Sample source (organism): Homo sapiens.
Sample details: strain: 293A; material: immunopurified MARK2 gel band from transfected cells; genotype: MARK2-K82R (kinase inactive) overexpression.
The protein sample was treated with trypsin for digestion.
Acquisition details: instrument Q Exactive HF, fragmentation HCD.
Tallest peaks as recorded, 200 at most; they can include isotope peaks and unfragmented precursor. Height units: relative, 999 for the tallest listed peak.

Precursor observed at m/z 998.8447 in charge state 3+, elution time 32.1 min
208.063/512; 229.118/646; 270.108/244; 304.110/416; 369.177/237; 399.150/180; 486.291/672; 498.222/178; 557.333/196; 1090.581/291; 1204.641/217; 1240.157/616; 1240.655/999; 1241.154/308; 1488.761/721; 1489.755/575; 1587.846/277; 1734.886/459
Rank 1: VEGTEPTTAFNLFVGNLNFNK[Carbamidomethyl]SAPELK
Confidence in the match: 35%
Other candidates: anything else (65%)
Neutral mass: 2993.512 Da
Fragment assignments:
486.291 → y4
557.333 → y5
1090.581 → y9
1204.641 → y10
1488.761 → y13
1587.846 → y14
1734.886 → y15
1240.157 → y22++
229.118 → b2
369.177 → b4-H2O
498.222 → b5-H2O
1240.655 → y22++ 13C
1241.154 → y22++ 13C2
1489.755 → y13 13C